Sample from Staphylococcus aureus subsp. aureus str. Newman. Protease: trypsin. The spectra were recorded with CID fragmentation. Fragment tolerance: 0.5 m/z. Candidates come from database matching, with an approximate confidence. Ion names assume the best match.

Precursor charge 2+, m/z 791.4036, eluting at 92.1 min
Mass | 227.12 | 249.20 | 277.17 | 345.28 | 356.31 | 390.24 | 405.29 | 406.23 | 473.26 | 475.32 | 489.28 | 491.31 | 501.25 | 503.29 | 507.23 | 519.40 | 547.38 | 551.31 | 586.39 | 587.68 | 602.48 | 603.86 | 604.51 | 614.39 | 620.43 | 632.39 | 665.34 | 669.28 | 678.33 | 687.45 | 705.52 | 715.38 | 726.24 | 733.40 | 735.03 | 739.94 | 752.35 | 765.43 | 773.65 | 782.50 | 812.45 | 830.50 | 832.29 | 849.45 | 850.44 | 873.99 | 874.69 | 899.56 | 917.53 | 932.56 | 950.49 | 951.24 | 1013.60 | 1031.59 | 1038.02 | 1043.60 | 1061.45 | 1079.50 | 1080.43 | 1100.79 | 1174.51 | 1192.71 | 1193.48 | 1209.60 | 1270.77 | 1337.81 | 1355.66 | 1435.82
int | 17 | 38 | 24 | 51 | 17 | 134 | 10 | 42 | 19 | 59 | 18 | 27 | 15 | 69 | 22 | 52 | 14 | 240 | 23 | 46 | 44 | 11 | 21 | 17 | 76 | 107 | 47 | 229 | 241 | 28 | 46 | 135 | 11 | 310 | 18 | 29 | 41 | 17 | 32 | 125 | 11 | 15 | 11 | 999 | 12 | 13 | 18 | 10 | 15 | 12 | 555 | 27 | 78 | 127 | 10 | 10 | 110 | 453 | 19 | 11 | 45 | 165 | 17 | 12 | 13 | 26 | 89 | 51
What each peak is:
  849.45 y7
  950.49 y8
  1079.50 y9
  733.40 b6
  678.33 y11++
  551.31 y4
  669.28 y11-H2O++
  1192.71 y10
  715.38 b6-H2O
  390.24 b3
  1031.59 b9
  782.50 precursor-H2O++
  1061.45 y9-H2O
  632.39 b5
  1355.66 y11
  1013.60 b9-H2O
  503.29 b4
  475.32 a4
  1435.82 b12
  665.34 y5
  705.52 a6
  1174.51 y10-H2O
  752.35 y6
  277.17 y2-NH3
  604.51 a5
  1080.43 y9 iso1
  917.53 b8
  830.50 b7
  850.44 y7 iso1
  899.56 b8-H2O
Sequence: LIYIETPSNPC(cam)FK (99%)
Modifications: carbamidomethylation on C11
Formula: C73H112N16O21S
Theoretical neutral mass: 1580.7909 Da
Matched intensity: 84%
Taxon: Staphylococcus aureus
Order not shown by the fragments: P10-F12